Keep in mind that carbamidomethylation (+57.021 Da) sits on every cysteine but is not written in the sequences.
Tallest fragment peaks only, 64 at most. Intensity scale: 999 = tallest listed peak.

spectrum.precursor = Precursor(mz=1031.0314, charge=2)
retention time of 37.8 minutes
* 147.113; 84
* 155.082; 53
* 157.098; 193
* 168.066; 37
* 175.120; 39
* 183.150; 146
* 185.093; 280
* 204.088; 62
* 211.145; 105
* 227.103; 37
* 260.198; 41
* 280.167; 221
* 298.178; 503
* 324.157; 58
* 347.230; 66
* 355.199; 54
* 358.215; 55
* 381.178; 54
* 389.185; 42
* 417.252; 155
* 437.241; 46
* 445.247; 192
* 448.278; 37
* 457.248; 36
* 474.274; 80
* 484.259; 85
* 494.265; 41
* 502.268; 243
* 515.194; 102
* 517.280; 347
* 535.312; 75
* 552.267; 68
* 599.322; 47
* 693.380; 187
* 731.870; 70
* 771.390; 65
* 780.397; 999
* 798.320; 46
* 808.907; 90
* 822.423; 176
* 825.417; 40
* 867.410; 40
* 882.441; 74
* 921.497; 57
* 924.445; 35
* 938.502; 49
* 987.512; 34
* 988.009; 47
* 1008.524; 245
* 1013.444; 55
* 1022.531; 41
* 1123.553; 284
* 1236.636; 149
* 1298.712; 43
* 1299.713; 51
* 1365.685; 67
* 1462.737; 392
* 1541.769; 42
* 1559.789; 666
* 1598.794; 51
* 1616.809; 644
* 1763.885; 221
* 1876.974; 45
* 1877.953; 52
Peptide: SPIFGPPEIDSVEGTSTSIK
How sure: 0.99
Could also be: -
Calculated mass: 2060.0314 Da; Mass error: +8.2 ppm; Bonds covered: 18 of 19; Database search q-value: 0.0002; Species: Equus caballus; Precursor neutral mass: 2060.048 Da
Ions assigned: y1+ (147.113), internal GP (155.082), a2+ (157.098), internal PI-CO (183.150), b2+ (185.093), internal PI (211.145), internal PE (227.103), y2+ (260.198), b3-H2O+ (280.167), b3+ (298.178), internal PPE (324.157), y3+ (347.230), internal PIF (358.215), internal GPPE (381.178), a4+ (417.252), internal PPEI (437.241), b4+ (445.247), y4+ (448.278), a5+ (474.274), b5-H2O+ (484.259), b5+ (502.268), y5+ (535.312), internal PPEID (552.267), b6+ (599.322), y7+ (693.380), y14++ (731.870), y15-H2O++ (771.390), y15++ (780.397), y16++ (808.907), y8+ (822.423), b8+ (825.417), y17++ (882.441), y9+ (921.497), b9+ (938.502), y19++ (987.512), y19++ iso1 (988.009), y10+ (1008.524), y11+ (1123.553), y12+ (1236.636), y13+ (1365.685), y14+ (1462.737), y15-H2O+ (1541.769), y15+ (1559.789), y16-H2O+ (1598.794), y16+ (1616.809), y17+ (1763.885), y18+ (1876.974)

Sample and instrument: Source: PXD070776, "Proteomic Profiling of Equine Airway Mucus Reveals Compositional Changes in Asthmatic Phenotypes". This sample is of Equus caballus origin. Alcian Blue precipitation of mucus from cell-free BALF, resolubilisation, dialysis, FASP with Lys-C/trypsin digestion, C18 StageTip desalting; nano-LC (PepMap C18, 50 cm) on Q Exactive HF, data-dependent top-15, label-free quantification. The sample: material: airway mucus from bronchoalveolar lavage fluid; extract: Alcian Blue precipitated mucus pellet, FASP tryptic digest. The peptides come from proteins digested with trypsin. Fragment spectra were generated by HCD and measured on Q Exactive HF.